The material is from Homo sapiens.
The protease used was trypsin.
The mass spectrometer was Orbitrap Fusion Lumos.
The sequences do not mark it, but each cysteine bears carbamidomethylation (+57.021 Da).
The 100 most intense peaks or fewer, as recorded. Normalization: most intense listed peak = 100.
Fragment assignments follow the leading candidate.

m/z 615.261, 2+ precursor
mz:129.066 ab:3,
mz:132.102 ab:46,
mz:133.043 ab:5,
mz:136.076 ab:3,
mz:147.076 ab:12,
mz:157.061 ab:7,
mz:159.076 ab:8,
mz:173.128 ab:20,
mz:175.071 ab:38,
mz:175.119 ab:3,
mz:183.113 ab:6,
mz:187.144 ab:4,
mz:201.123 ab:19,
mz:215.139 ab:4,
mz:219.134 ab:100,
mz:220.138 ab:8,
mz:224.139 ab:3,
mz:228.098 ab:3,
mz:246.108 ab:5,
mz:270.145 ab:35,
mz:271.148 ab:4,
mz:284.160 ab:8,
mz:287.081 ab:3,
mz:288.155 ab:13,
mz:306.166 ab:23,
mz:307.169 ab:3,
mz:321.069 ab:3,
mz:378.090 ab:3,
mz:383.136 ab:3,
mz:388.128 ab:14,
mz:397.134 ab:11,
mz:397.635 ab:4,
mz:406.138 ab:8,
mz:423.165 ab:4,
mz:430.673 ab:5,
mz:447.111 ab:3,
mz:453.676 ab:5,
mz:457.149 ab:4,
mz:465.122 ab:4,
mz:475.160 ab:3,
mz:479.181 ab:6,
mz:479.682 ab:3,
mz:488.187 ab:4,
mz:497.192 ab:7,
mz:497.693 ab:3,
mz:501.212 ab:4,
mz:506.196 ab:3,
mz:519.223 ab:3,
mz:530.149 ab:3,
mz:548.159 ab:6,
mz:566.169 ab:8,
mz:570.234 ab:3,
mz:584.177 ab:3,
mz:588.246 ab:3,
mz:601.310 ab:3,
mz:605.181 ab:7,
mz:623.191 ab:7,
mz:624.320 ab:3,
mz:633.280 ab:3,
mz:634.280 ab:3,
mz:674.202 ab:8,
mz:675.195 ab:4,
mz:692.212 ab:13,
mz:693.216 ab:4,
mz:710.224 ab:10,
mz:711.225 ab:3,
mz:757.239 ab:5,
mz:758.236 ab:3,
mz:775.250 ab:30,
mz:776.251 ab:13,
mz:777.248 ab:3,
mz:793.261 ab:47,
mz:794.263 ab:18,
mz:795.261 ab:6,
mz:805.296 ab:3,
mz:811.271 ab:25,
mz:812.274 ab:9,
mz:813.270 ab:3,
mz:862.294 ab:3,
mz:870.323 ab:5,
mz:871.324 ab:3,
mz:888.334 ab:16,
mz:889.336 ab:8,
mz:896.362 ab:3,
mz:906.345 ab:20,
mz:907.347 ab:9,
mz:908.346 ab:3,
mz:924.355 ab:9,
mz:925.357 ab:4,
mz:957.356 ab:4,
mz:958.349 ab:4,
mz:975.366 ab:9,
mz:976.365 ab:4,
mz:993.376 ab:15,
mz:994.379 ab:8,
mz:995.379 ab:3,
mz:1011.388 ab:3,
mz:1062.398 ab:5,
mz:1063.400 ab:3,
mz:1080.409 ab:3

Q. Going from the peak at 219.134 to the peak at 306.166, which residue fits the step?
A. The gap amounts to 87.032; the matching residue is serine (S) at residue mass 87.032.

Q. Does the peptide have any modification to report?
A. Nope.

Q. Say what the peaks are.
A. 132.10 [y1], 219.13 [y2], 306.17 [y3], 159.08 [b2], 246.11 [b3], 406.14 [b4], 566.17 [b5], 623.19 [b6], 710.22 [b7], 811.27 [b8], 924.36 [b9], 1011.39 [b10], 201.12 [y2-H2O], 288.16 [y3-H2O], 228.10 [b3-H2O], 388.13 [b4-H2O], 548.16 [b5-H2O], 605.18 [b6-H2O], 692.21 [b7-H2O], 793.26 [b8-H2O], 906.35 [b9-H2O], 993.38 [b10-H2O], 1080.41 [b11-H2O], 896.36 [a9], 147.08 [int(SS-CO)], 157.06 [int(SS-H2O)], 175.07 [int(SS)], 187.14 [int(TL-CO)], 215.14 [int(TL)], 321.07 [int(CC)], 378.09 [int(CCG)], 465.12 [int(GSCC)], 133.04 [imm C(cam)], 220.14 [y2 13C], 307.17 [y3 13C], 693.22 [b7-H2O 13C], 711.23 [b7 13C], 794.26 [b8-H2O 13C], 795.26 [b8-H2O 13C2], 812.27 [b8 13C], 907.35 [b9-H2O 13C], 908.35 [b9-H2O 13C2], 925.36 [b9 13C], 994.38 [b10-H2O 13C], 995.38 [b10-H2O 13C2]

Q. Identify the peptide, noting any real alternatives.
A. TGSCCGSTLSSL [0.99]

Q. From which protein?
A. Keratin-associated protein 2-3 (KRTAP2-3, P0C7H8), residues 2 to 13.

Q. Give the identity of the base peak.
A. Ion y2 is the peak at m/z 219.134: the last 2 residues (SL), charge 1+.

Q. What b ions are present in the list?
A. b2, b3, b4, b5, b6, b7, b8, b9 and b10.

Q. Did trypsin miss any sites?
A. It has none.